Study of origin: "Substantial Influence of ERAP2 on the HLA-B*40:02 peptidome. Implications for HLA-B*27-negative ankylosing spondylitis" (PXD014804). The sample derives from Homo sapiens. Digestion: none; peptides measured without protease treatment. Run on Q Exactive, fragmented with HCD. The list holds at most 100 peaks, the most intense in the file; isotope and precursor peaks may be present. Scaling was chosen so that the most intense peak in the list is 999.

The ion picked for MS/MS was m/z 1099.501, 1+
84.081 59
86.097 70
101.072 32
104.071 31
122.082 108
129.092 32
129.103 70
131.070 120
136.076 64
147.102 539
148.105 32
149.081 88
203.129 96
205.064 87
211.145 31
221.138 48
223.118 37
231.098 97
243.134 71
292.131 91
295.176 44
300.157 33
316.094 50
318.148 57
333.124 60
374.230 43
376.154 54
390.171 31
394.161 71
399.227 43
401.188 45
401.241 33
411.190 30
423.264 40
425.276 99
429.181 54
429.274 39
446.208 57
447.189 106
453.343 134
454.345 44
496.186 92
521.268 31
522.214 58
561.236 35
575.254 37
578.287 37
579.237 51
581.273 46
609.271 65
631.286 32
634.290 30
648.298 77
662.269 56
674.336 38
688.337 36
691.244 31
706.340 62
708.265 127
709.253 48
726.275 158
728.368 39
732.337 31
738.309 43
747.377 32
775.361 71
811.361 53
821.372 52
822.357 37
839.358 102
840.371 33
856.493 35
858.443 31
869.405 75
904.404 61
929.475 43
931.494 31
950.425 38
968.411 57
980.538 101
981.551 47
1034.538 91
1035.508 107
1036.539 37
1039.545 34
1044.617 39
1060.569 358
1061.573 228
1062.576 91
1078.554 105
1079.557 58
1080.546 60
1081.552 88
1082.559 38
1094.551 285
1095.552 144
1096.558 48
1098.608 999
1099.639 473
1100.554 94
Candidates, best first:
  TEYQGM(ox)IEI (99%)
Calculated monoisotopic mass: 1098.4903 Da
Matched intensity: 18%
Cleavages seen: 7 of 8
From protein: Cold shock domain-containing protein E1 (CSDE1, O75534)
Neutral mass: 1098.494 Da
Residues whose order the peaks leave open: T1-E2
Peak identities: 86.097 -> immonium L/I | 101.072 -> immonium Q | 136.076 -> immonium Y | 231.098 -> b2+ | 243.134 -> y2-H2O+ | 374.230 -> y3+ | 394.161 -> b3+ | 521.268 -> y4+ | 522.214 -> b4+ | 561.236 -> b5-H2O+ | 578.287 -> y5+ | 579.237 -> b5+ | 688.337 -> y6-H2O+ | 706.340 -> y6+ | 708.265 -> b6-H2O+ | 709.253 -> b6-NH3+ | 726.275 -> b6+ | 775.361 -> b7-CH4SO+ | 811.361 -> a7+ | 839.358 -> b7+ | 869.405 -> y7+ | 904.404 -> b8-CH4SO+ | 968.411 -> b8+